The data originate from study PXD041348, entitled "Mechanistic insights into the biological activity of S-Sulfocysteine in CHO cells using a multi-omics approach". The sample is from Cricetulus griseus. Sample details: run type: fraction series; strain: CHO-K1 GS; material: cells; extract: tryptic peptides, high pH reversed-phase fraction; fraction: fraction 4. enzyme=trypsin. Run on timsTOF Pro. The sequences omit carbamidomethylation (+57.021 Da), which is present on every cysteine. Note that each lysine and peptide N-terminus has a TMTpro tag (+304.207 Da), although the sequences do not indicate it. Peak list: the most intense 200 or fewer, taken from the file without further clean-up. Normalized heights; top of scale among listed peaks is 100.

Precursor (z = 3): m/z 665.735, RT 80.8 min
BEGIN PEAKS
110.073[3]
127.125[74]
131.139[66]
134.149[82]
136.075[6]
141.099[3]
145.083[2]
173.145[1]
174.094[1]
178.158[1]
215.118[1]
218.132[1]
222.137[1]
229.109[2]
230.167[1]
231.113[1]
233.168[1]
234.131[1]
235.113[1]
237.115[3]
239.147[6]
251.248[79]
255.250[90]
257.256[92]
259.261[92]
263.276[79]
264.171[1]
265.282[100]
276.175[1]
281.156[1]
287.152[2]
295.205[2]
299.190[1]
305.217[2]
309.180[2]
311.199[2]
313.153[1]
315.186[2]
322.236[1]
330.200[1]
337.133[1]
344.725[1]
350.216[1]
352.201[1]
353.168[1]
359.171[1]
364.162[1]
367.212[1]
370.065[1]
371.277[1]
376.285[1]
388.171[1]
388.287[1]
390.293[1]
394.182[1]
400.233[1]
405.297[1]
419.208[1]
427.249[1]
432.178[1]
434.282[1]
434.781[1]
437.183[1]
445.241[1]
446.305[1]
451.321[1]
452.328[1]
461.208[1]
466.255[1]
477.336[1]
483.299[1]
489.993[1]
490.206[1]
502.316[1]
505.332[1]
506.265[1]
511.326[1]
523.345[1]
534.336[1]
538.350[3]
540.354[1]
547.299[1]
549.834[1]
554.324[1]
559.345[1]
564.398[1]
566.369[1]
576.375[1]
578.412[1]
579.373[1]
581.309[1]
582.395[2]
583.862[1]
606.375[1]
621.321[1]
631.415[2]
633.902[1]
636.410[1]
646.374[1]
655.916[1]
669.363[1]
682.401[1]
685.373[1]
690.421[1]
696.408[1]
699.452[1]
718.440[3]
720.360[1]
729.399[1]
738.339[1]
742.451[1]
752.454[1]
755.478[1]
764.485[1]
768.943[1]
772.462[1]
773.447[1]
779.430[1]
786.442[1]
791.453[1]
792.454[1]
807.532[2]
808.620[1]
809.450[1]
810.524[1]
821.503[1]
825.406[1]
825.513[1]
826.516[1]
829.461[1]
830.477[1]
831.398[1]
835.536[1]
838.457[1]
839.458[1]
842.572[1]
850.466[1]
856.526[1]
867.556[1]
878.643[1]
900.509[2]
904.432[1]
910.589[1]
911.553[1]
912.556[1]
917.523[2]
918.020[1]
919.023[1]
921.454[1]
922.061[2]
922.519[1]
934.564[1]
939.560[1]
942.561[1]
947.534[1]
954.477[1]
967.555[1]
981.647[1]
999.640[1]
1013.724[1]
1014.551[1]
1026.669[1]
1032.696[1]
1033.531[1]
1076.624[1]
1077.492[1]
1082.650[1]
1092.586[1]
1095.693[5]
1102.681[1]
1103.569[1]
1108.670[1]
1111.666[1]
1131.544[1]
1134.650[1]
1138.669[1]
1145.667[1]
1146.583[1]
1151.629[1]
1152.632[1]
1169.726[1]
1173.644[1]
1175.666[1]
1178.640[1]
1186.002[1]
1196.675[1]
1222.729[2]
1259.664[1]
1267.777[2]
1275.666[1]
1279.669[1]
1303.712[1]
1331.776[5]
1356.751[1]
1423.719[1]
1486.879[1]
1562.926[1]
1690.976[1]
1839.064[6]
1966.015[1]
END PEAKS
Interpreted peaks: tag reporter at 134.149, tag reporter at 127.125, tag reporter at 131.139, imm. Y at 136.075, b4 at 1095.693, y2 at 538.350, y6 at 900.509, y1 at 451.321, y5 at 829.461, b3 at 981.647, b2^2+ at 434.781, y7 at 1014.551, b5^2+ at 583.862, y1 iso1 at 452.328, y9-17^2+ at 621.321, y4 at 772.462
Putative peptide: KMINAGAYSK
ID confidence: probable, 90%
Other contenders: none in contention
Modified residues: only the fixed ones | Chemical formula: C71[13C]21H154N16[15N]6O23S | Matched intensity: 26% | From protein: Palmitoyl-protein thioesterase 1 (Ppt1, G3HN89) | Measured neutral mass: 1994.183 Da | Order not shown by the fragments: K1-M2, A7-Y8